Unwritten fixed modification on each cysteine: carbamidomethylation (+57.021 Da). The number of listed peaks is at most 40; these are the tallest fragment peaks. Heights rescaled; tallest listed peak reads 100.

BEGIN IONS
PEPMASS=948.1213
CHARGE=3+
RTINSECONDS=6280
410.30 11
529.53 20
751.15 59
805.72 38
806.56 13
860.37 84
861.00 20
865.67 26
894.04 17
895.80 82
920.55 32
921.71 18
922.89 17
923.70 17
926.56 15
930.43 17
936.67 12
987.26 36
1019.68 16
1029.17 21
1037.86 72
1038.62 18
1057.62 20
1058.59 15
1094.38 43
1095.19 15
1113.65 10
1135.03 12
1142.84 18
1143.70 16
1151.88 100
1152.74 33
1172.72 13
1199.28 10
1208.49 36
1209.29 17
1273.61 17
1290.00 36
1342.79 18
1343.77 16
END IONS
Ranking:
1. YTYIDITKDNDNLTDHDLQFIER, almost certain, 99%
PTMs: none
Theoretical neutral mass: 2841.3457 Da
Error: -1.3 ppm
Protein match: Disulfide oxidoreductase (NWMN_0808, A0A0H3KBR1)
Residues: 51-73
Species: Staphylococcus aureus
Order not shown by the fragments: Y1-T2, K8-D9, N10-D11, N12-L13, L18-R23
Ions assigned: 805.72 is y(6), 920.55 is y(7) +D, 1057.62 is y(8) +H, 529.53 is y(8)(2+), 1172.72 is y(9) +D, 1273.61 is y(10) +T, 751.15 is y(12)(2+) +NL, 865.67 is y(14)(2+) +ND, 987.26 is y(16)(2+) +KD, 1037.86 is y(17)(2+) +T, 1094.38 is y(18)(2+) +I, 1151.88 is y(19)(2+) +D, 1208.49 is y(20)(2+) +I, 1290.00 is y(21)(2+) +Y, 860.37 is y(21)(3+), 1113.65 is b(9), 1342.79 is b(11) +ND, 1019.68 is b(17)(2+), 1142.84 is y(19)-18(2+), 1199.28 is y(20)-18(2+), 410.30 is b(3)-18, 806.56 is y(6) iso1, 921.71 is y(7) iso1, 1058.59 is y(8) iso1, 1343.77 is b(11) iso1

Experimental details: The biological source of the sample is Staphylococcus aureus subsp. aureus str. Newman. Proteolysis: trypsin. Acquired with CID fragmentation. Fragment masses are of low resolution, good to about 0.5 m/z.